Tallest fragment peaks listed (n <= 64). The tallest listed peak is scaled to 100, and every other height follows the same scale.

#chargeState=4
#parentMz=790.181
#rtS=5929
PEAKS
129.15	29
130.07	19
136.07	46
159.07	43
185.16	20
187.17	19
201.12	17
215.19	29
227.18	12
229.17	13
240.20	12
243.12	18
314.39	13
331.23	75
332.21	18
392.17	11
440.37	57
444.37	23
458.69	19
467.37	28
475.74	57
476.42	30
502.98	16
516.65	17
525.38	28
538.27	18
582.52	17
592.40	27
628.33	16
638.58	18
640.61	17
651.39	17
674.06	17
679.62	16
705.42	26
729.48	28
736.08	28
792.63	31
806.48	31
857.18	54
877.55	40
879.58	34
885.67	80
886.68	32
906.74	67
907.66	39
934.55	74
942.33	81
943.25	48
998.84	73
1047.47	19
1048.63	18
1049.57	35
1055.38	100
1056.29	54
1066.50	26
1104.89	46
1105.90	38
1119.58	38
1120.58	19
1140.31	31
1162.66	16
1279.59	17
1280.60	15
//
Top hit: AHGGTNINNAVLLAVELLDRSNQAELLPSK (high, 99%)
Modified residues: none; Formula: C136H229N41O45; Monoisotopic mass: 3156.6891 Da; Intensity explained: 50%; Bond coverage: 14 of 29; Protein: Inter alpha-trypsin inhibitor, heavy chain 4 (Itih4, A6X935); Precursor neutral mass: 3156.695 Da
Matched peaks:
y(19)^2	1055.38
y(17)^2	942.33
y(8)	885.67
y(3)	331.23
y(18)^2	998.84
y(16)^2	906.74
b(9)^2	440.37
b(10)^2	475.74
y(15)^2	857.18
y(20)^2	1104.89
b(11)	1049.57
b(9)	879.58
y(8) iso1	886.68
y(21)^2	1140.31
y(1)-H2O	129.15
y(13)^2	736.08
b(11)^2	525.38
y(4)	444.37
b(13)^2	638.58
b(6)	538.27
b(7)	651.39
b(14)^2	674.06
b(12)	1162.66
y(12)^2	679.62

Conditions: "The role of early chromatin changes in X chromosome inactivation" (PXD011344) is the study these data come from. Organism of origin: Mus musculus. Sample conditions: strain: TX1072 female embryonic stem cell line or derived clone; material: embryonic stem cell nuclear extract; extract: anti-FLAG immunoprecipitation, on-bead digest. The proteins were cleaved with trypsin. The fragmentation method was HCD, and the measurements were made on Orbitrap Fusion. MS2 resolution: low (0.5 m/z tolerance).